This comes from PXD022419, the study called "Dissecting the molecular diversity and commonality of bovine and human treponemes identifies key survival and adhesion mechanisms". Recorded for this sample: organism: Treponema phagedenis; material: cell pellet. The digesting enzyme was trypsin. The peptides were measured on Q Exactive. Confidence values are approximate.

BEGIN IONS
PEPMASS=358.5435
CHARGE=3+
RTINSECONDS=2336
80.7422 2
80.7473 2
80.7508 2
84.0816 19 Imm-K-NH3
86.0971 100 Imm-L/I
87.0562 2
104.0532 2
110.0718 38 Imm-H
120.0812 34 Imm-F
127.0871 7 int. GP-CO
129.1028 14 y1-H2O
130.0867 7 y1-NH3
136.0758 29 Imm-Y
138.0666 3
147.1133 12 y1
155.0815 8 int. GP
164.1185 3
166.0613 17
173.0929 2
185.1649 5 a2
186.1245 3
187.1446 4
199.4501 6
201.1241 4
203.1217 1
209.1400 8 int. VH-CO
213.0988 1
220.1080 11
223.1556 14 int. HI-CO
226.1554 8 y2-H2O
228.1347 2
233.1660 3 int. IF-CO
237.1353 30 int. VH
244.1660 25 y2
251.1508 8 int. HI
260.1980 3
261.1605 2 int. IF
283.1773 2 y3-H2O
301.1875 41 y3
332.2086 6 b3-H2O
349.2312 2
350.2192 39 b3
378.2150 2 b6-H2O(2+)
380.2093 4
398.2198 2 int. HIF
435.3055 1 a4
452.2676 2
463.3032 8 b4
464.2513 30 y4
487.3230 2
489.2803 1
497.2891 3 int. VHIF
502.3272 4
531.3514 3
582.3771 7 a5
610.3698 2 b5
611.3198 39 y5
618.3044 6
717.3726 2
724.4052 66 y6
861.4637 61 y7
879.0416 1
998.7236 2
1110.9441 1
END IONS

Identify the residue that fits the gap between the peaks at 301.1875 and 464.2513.
The two peaks differ by 163.0638; this matches tyrosine (Y), residue mass 163.0633.

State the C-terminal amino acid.
K, that is, lysine.

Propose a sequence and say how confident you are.
LVHIFYGPK
ID confidence: 0.99

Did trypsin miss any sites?
None present.

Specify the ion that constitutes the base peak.
m/z 86.0971 corresponds to Imm-L/I, i.e. the immonium ion of leucine or isoleucine.

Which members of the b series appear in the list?
b3, b4 and b5.

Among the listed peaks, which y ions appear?
y1, y2, y3, y4, y5, y6 and y7.